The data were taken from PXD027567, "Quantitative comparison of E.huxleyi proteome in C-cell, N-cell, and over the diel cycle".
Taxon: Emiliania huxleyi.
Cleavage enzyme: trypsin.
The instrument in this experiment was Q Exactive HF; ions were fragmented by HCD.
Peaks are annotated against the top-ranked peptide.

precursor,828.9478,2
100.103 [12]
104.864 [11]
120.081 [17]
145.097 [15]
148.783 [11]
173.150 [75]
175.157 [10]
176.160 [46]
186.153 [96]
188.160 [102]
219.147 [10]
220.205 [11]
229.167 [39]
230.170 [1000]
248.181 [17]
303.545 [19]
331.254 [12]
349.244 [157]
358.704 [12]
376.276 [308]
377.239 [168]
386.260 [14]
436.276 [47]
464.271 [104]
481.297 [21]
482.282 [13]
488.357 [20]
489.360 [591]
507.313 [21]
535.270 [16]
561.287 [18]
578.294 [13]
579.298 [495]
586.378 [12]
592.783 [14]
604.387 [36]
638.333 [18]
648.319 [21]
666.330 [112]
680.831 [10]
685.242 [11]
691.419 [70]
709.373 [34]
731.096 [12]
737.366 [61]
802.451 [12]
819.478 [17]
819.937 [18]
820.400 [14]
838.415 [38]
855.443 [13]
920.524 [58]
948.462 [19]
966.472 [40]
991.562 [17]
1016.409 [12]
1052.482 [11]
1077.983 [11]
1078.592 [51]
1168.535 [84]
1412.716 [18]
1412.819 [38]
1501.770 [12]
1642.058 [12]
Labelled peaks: 376.276 is y1, 489.360 is y2, 604.387 is y3, 691.419 is y4, 819.478 is y5, 920.524 is y6, 991.562 is y7, 1078.592 is y8, 377.239 is b1, 464.271 is b2, 579.298 is b3, 666.330 is b4, 737.366 is b5, 838.415 is b6, 966.472 is b7, 1168.535 is b9, 586.378 is y3-H2O, 802.451 is y5-NH3, 561.287 is b3-H2O, 648.319 is b4-H2O, 820.400 is b6-H2O, 948.462 is b7-H2O, 349.244 is a1, 436.276 is a2, 638.333 is a4, 709.373 is a5, 819.937 is p-H2O(2+), 120.081 is immonium F, 230.170 is intact tag
Best match: [TMT6plex]-FSDSATQSDLK[TMT6plex], probability 99%
Mods: a TMT 6/10/11-plex tag on the N-terminus and a TMT 6/10/11-plex tag on K11
Chemical formula: C66[13C]8H119N15[15N]2O25
Mass error: +2.3 ppm
Intensity explained: 82%
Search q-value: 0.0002
Observed mass: 1655.881 Da